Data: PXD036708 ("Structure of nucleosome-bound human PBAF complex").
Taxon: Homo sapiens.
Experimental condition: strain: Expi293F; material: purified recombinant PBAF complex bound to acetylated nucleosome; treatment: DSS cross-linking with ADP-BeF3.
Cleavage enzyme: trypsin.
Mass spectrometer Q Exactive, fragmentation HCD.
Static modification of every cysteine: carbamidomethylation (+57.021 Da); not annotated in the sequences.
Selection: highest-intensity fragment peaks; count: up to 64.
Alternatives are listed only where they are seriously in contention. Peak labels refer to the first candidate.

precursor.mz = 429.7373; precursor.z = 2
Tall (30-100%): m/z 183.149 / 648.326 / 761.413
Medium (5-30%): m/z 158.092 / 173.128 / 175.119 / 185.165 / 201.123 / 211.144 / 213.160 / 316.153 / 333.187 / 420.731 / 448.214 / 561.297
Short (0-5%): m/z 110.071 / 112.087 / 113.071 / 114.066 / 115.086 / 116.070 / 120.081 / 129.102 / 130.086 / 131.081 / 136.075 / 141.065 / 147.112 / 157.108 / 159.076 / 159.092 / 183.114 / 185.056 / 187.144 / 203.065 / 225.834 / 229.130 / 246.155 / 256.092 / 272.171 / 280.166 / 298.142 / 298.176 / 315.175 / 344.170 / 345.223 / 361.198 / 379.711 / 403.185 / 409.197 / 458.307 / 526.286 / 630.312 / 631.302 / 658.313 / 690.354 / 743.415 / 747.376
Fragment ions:
mz,ion
112.087,immonium R-NH3
131.081,int. SA-CO
141.065,int. SA-H2O
157.108,y1-H2O
158.092,y1-NH3
159.076,int. SA
173.128,int. LS-CO
175.119,y1
183.114,int. LS-H2O
183.149,a2
185.056,int. DS-H2O
201.123,int. LS
203.065,int. DS
211.144,b2
229.130,y2-NH3
246.155,y2
280.166,b3-H2O
298.176,b3
315.175,y3-H2O
316.153,y6-NH3++
333.187,y3
420.731,p-H2O++
448.214,y4
526.286,b5
561.297,y5
631.302,y6-NH3
648.326,y6
761.413,y7
Sequence: PLSLDSAR (99%)
Error: -0.7 ppm | Intensity explained: 82% | Bond coverage: 7 of 7 | Protein match: Insulin receptor substrate 4 (IRS4, O14654) | Residues: 987-994 | Organism: Homo sapiens | Precursor neutral mass: 857.460 Da | Termini: one end was not made by the enzyme